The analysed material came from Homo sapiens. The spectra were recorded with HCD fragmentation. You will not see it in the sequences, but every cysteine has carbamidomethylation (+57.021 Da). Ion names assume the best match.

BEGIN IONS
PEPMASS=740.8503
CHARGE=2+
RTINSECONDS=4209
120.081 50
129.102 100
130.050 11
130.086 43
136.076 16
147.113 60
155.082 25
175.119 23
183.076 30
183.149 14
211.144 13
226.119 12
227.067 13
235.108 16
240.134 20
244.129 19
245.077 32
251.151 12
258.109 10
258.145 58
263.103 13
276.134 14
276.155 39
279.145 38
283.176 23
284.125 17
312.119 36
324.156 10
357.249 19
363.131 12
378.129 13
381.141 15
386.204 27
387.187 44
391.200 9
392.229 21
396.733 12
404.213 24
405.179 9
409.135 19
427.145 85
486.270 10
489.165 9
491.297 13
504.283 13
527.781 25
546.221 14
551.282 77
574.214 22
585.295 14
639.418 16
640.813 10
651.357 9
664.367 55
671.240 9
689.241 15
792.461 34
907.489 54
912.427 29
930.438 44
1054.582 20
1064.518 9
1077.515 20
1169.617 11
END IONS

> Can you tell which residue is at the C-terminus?
Lysine, i.e. K.

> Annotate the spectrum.
y1 147.113 | y2 276.155 | y3 404.213 | y4 551.282 | y5 664.367 | y6 792.461 | y6++ 396.733 | y7 907.489 | y8++ 527.781 | y9++ 585.295 | b2 183.076 | b3 312.119 | b4 427.145 | b5 574.214 | b6 689.241 | y1-H2O 129.102 | y1-NH3 130.086 | y2-H2O 258.145 | y3-H2O 386.204 | y3-NH3 387.187 | y10-H2O++ 640.813 | b4-H2O 409.135 | a2 155.082 | a3 284.125 | a5 546.221 | int. ED-H2O 227.067 | int. DF-CO 235.108 | int. DK 244.129 | int. ED 245.077 | int. QE 258.109 | int. DF 263.103 | int. FQ 276.134 | int. DFD 378.129 | int. FDK 391.200 | int. FQE 405.179 | int. FDKL 504.283 | immonium F 120.081

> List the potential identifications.
- [Gln->pyro-Glu]-QAEDFDKLFQEK 0.99

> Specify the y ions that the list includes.
y1, y2, y3, y4, y5, y6, y7, y8 and y9.